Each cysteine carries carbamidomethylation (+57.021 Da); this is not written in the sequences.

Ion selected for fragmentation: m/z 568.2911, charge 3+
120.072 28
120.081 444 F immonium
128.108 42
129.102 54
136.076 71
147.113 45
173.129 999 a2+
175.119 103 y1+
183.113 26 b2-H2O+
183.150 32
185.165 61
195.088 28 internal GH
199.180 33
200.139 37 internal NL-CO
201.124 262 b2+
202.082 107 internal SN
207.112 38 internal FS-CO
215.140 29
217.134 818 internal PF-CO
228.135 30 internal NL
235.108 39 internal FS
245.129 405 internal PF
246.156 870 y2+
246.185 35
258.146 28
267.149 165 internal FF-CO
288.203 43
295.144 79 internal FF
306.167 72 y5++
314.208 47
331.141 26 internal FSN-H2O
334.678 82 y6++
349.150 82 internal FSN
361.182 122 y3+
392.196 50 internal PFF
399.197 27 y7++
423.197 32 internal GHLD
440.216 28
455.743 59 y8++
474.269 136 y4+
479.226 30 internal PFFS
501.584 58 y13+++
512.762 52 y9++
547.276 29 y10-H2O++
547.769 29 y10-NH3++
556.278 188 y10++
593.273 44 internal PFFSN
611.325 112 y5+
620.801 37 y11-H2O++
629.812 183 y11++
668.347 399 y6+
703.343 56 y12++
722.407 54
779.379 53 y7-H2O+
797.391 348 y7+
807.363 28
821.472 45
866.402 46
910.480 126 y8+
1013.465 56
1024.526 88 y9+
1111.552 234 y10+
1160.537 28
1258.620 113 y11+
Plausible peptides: {"SLPFFSNLEGHLDAR": 0.99}
Modified residues: none; Matched intensity: 90%; Backbone bonds with an ion: 13 of 14; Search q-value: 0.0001; Measured neutral mass: 1701.851 Da

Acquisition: Organisms in this study: Caenorhabditis elegans and Homo sapiens. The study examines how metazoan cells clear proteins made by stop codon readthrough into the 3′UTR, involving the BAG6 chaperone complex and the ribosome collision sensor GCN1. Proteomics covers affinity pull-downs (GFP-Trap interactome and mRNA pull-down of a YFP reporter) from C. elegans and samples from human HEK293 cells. Cleaved with trypsin. For these measurements the instrument was Q Exactive HF and fragmentation was done by HCD.